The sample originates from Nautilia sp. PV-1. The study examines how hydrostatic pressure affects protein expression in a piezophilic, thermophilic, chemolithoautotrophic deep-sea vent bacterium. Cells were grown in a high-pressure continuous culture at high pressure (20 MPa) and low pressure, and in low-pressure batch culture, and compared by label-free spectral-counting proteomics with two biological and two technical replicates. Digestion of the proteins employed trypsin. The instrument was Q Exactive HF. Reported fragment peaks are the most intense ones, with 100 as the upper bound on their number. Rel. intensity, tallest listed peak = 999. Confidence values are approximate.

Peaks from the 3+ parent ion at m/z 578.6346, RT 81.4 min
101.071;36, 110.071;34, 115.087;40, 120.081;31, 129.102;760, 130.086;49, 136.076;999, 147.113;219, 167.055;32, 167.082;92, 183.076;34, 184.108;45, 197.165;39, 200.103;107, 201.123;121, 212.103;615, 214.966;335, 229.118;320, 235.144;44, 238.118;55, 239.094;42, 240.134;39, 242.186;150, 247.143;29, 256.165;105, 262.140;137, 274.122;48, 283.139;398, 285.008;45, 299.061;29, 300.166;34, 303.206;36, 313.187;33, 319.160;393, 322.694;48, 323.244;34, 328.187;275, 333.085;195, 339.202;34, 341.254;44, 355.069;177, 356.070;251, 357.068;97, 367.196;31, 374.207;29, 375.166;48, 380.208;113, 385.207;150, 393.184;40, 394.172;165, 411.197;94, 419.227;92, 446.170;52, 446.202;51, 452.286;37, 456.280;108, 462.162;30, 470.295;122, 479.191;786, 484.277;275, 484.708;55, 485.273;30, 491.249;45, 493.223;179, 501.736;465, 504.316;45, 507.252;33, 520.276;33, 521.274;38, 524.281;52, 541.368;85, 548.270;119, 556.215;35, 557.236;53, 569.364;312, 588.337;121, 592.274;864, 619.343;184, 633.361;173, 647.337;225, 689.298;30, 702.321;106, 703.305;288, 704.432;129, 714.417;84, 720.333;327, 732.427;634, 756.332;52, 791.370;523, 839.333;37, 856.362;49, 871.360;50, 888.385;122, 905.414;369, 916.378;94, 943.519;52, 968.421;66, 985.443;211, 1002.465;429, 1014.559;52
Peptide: IKVEVYPNAQLC(cam)GDK (99%)
Mods: carbamidomethylation on C12
Elemental formula: C76H124N20O24S
Monoisotopic mass: 1732.8818 Da
Intensity explained: 75%
Bonds covered: 13 of 14
Protein match: C4-dicarboxylate-binding periplasmic protein (NAMH_1492, B9L694)
Protein positions: 55-69
Neutral mass: 1732.882 Da
Fragment ions: 101.07: immonium Q; 129.10: y1-18; 130.09: y1-17; 136.08: immonium Y; 147.11: y1; 184.11: int PN-28; 200.10: int AQ; 201.12: int VE-28; 212.10: int PN; 229.12: int VE; 242.19: b2; 262.14: y2; 274.12: int LC(cam); 283.14: int PNA; 313.19: int AQL; 319.16: y3; 323.24: b3-18; 328.19: int VEV; 333.09: int C(cam)GD; 341.25: b3; 375.17: int YPN; 411.20: int PNAQ; 446.17: int LC(cam)GD; 446.20: int YPNA; 452.29: b4-18; 456.28: int KVEV; 462.16: y4-17; 470.30: b4; 479.19: y4; 491.25: int VEVY; 493.22: y9-17^2; 501.74: y9^2; 524.28: int PNAQL; 541.37: a5; 569.36: b5; 592.27: y5; 619.34: b11-18^2; 702.32: y6-18; 703.31: y6-17; 704.43: a6; 714.42: b6-18; 720.33: y6; 732.43: b6; 791.37: y7; 888.39: y8-17; 905.41: y8; 943.52: b8; 985.44: y9-17; 1002.47: y9; 1014.56: b9